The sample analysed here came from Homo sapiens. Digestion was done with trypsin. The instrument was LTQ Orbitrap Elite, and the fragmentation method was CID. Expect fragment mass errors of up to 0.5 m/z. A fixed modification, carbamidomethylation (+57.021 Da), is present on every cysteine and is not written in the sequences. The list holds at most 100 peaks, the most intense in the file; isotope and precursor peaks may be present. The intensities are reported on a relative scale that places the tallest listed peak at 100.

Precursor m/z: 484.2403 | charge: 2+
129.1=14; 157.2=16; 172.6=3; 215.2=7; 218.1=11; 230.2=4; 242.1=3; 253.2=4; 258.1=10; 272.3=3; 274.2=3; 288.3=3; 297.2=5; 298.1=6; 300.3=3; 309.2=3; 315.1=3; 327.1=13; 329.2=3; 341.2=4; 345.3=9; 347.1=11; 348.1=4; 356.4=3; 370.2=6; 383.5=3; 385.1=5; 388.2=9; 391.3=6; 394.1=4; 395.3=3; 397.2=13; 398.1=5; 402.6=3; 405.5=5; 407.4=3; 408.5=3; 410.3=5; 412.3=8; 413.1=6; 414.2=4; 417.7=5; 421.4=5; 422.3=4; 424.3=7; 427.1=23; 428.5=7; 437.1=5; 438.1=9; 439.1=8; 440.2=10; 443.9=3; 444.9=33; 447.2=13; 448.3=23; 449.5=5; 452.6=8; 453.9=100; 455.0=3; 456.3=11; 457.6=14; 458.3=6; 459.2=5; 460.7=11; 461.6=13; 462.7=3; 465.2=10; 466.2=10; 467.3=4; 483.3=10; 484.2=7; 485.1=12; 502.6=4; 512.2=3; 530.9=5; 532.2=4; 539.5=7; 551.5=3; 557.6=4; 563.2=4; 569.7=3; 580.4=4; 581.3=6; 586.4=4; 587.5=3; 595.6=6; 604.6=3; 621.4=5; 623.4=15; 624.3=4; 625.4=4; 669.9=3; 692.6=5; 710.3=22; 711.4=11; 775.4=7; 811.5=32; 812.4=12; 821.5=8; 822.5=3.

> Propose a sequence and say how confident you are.
(+43.01)-ITSFEEAK - high, 90%

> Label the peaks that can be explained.
129.1 a1 or y1-H2O | 157.2 b1 | 218.1 y2 | 258.1 b2 | 327.1 b3-H2O | 329.2 y3-H2O | 345.3 b3 | 347.1 y3 | 621.4 b5 | 623.4 y5 | 624.3 y5 iso1 | 710.3 y6 | 711.4 y6 iso1 | 811.5 y7 | 812.4 y7 iso1

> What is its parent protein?
Protein phosphatase 3 catalytic subunit alpha (PPP3CA, Q08209), residues 467 to 474.

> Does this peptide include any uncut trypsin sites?
No missed sites.

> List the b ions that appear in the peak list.
b1, b2, b3 and b5.

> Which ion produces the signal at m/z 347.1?
The annotation at m/z 347.1 is y3, which stands for the last 3 residues (EAK), charge 1+.